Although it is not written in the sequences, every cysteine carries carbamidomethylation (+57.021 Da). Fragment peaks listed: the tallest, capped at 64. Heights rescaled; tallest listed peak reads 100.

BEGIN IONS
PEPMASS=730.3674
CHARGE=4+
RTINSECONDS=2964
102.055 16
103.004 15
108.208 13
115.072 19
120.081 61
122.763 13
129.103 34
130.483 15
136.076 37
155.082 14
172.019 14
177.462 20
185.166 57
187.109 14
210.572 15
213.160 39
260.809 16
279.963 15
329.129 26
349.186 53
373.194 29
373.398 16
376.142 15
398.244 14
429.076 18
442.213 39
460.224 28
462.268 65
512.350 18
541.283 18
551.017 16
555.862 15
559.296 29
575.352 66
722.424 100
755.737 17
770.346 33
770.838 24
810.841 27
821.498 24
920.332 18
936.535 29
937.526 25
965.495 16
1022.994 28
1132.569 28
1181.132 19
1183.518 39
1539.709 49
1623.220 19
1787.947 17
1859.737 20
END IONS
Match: LVCSVPGVEGDTHFDQLQDVFLLSSR
Posterior probability: 90%
Formula: C128H200N34O42S; Intensity explained: 49%; Taxon: Homo sapiens; Order taken from the database: L1-V2, P6-Q18, S24-R26
Explained peaks: 102.055 -> imm(E) | 120.081 -> imm(F) | 155.082 -> int. PG | 185.166 -> a2 | 187.109 -> int. SV | 213.160 -> b2 | 349.186 -> y3 | 373.194 -> b3 | 442.213 -> b4-H2O | 460.224 -> b4 | 462.268 -> y4 | 541.283 -> b5-H2O | 559.296 -> b5 | 575.352 -> y5 | 722.424 -> y6 | 821.498 -> y7 | 936.535 -> y8 | 1787.947 -> y15-H2O

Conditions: This one is from Homo sapiens. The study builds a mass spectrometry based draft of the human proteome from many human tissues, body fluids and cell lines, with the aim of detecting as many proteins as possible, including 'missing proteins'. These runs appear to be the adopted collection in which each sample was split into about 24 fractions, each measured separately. Digestion of the proteins employed trypsin. Fragmentation was carried out by HCD.